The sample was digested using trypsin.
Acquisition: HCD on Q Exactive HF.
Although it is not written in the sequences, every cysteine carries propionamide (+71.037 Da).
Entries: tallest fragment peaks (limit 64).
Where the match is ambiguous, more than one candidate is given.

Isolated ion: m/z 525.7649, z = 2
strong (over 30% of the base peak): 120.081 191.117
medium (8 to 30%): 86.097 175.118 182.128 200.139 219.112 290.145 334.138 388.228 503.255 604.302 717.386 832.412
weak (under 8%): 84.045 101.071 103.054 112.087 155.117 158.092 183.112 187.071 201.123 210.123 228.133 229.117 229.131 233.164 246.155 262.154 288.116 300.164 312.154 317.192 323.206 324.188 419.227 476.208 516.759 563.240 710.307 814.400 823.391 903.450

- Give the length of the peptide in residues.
  Its length is 10 residues.

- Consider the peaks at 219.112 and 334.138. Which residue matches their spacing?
  Spacing 115.026 -> aspartate (D), residue mass 115.027.

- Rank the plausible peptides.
  FADLTDAAAR [high]

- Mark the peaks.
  {"F immonium": 120.081, "a2": 191.117, "b3": 334.138, "y6": 604.302, "y4": 388.228, "b2": 219.112, "y8": 832.412, "L/I immonium": 86.097, "y1": 175.118, "y5": 503.255, "y7": 717.386, "internal DL-CO": 201.123, "y9": 903.450, "y3": 317.192, "prec-H2O^2": 516.759, "y1-NH3": 158.092, "y2": 246.155, "y3-NH3": 300.164, "internal TDA": 288.116, "internal DL": 229.117, "internal AD": 187.071, "y8-H2O": 814.400, "R-NH3 immonium": 112.087, "y2-NH3": 229.131}

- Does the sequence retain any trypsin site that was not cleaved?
  None.